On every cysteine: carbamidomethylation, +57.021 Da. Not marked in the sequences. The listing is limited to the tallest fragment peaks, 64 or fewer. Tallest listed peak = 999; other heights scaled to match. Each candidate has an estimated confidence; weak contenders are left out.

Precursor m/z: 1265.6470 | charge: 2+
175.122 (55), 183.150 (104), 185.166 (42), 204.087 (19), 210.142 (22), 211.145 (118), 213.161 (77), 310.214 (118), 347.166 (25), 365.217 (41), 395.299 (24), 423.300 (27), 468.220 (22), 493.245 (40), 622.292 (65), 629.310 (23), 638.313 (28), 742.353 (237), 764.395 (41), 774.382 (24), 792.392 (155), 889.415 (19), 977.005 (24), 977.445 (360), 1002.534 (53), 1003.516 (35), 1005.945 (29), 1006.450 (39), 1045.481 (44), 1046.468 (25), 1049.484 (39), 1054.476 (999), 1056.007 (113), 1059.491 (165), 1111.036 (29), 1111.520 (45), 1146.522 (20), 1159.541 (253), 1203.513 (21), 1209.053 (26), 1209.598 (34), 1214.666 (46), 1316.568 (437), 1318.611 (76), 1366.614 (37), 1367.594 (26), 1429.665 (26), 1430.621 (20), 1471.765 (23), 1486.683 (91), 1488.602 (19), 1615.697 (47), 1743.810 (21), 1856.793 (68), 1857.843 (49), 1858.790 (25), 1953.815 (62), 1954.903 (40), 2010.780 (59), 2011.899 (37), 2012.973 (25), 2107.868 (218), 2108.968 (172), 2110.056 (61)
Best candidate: IVPLPGPP[Oxidation]GAEGLP[Oxidation]GSP[Oxidation]GFP[Oxidation]GPQGDR, probability 0.60 / IVPLP[Oxidation]GPPGAEGLP[Oxidation]GSP[Oxidation]GFP[Oxidation]GPQGDR, probability 0.05
Neutral mass: 2529.279 Da
Fragment assignments under the best match:
y1 175.122
int. PL-28 183.150
a2 185.166
int. PL 211.145
b2 213.161
b3 310.214
y3 347.166
int. PLPG 365.217
a4 395.299
b4 423.300
y6 629.310
y7 742.353
y8 889.415
y20^2 977.445
y21^2 1005.945
y21^2 isotope 1006.450
y22-18^2 1045.481
y22^2 1054.476
y10 1059.491
y23^2 1111.036
y11 1146.522
y24^2 1159.541
b13 1214.666
y13 1316.568
y14 1429.665
b16 1471.765
y15 1486.683
y18 1743.810

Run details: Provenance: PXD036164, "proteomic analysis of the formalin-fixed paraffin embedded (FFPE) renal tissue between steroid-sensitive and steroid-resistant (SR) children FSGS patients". Sample organism: Homo sapiens. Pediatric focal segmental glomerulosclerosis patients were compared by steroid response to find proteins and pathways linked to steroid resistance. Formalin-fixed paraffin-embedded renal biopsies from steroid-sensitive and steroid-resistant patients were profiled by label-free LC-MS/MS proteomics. Conditions of this sample: material: kidney biopsy, formalin-fixed paraffin-embedded; clinical group: focal segmental glomerulosclerosis (children). Enzymatic digestion was performed using trypsin. Acquired on Q Exactive HF with HCD.